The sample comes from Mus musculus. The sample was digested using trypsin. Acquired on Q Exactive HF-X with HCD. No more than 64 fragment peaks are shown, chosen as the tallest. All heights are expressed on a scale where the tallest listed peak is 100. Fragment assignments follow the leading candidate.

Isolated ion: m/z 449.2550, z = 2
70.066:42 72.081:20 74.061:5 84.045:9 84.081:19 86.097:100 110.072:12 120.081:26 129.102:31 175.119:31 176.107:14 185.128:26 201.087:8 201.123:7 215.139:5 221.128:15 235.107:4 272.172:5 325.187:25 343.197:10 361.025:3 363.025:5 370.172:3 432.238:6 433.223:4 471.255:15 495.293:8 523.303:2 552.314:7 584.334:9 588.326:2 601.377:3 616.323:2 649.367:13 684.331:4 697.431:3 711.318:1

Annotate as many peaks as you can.
185.128 -> y1 | 343.197 -> y3 | 471.255 -> y4 | 584.334 -> y5 | 697.431 -> y6 | 201.087 -> b2 | 325.187 -> y3-H2O | 84.045 -> E-H2O immonium | 86.097 -> L/I immonium

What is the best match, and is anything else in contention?
EALLQASR[+10.0083] - confident, 99%

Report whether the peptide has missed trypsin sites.
No site was missed.

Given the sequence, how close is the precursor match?
Error -0.1 ppm vs. calculated m/z 449.2550.

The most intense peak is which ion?
At m/z 86.097 the ion is L/I immonium, which denotes the immonium ion of leucine or isoleucine.

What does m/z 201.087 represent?
m/z 201.087 is b2: the first 2 residues (EA), charge 1+.